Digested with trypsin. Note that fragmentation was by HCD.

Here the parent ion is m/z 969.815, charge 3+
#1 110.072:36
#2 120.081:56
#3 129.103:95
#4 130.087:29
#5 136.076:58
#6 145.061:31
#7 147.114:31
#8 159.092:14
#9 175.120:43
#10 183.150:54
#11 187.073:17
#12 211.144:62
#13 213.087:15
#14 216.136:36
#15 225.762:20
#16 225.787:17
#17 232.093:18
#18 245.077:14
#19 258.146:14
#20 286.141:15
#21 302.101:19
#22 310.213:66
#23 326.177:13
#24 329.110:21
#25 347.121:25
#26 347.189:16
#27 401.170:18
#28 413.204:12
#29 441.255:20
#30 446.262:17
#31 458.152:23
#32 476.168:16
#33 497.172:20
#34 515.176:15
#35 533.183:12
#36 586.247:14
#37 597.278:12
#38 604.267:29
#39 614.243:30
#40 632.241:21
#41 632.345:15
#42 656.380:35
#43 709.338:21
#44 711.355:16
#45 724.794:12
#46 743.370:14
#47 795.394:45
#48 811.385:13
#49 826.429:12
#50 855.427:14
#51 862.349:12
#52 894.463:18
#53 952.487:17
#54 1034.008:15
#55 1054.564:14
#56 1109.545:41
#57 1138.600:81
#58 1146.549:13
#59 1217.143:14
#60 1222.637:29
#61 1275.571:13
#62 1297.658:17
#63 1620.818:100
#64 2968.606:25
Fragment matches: y1 +K = 147.114, y3 +AE = 347.189, y4 +V = 446.262, y7 +YGE = 795.394, y8 +V = 894.463, y10 +SQ = 1109.545, y11 +I = 1222.637, y15 = 1620.818, y21 2+ = 1138.600, b2 +SG = 145.061, b3 +S = 232.093, b4 +D = 347.121, b5 +E = 476.168, b6 +G = 533.183, y1-H2O = 129.103, y1-NH3 = 130.087, y2-H2O = 258.146, b4-H2O = 329.110, b5-H2O = 458.152, b6-H2O = 515.176, b7-H2O = 614.243, int. PI-CO = 183.150, int. EG = 187.073, int. PI = 211.144, int. PD = 213.087, int. SK = 216.136, int. DE = 245.077, int. EGV = 286.141, int. DEG = 302.101, int. VPI = 310.213, int. DEGV = 401.170, int. PIVM = 441.255, int. PIVMSK = 656.380, imm Y = 136.076
Peptide: SGSDEGVPIVMSKPDSVISQVYGEVAEK [99%]
Formula: C125H203N31O46S | Calculated mass: 2906.4219 Da | Bond coverage: 14 of 27 | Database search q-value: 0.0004